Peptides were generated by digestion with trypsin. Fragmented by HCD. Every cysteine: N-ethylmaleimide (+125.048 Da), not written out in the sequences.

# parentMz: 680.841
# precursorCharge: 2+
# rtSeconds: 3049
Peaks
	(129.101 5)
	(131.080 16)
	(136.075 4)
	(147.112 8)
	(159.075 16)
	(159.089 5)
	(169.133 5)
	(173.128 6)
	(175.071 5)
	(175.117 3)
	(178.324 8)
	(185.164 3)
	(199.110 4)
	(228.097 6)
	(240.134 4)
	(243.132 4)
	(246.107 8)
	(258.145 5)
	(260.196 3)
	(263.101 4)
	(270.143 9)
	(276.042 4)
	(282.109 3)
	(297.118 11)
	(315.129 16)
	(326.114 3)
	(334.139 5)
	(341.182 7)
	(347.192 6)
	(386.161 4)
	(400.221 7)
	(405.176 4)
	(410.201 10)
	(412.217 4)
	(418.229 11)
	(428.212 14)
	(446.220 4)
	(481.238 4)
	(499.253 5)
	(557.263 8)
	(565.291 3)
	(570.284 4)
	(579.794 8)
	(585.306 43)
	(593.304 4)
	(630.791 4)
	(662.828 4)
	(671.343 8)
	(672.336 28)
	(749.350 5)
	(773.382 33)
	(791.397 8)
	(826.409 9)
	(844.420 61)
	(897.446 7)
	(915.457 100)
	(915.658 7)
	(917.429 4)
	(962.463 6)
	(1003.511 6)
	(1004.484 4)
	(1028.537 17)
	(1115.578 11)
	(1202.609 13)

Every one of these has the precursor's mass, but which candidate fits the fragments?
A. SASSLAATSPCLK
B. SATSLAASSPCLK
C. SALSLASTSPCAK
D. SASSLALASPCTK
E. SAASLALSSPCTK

Choose A, SASSLAATSPCLK.

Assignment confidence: high
Peak labels: y8 915.457; y7 844.420; y4 585.306; y6 773.382; y5 672.336; y9 1028.537; a2 131.080; b2 159.075; b4-H2O 315.129; b5-H2O 428.212; y11 1202.609; y10 1115.578; a5 418.229; y7-H2O 826.409; y1 147.112; b8-H2O 671.343; b3 246.107; y8-H2O 897.446; b3-H2O 228.097; y1-H2O 129.101; b6-H2O 499.253; internal SS 175.071; b7-H2O 570.284; b5 446.220; y2 260.196; internal PC 326.114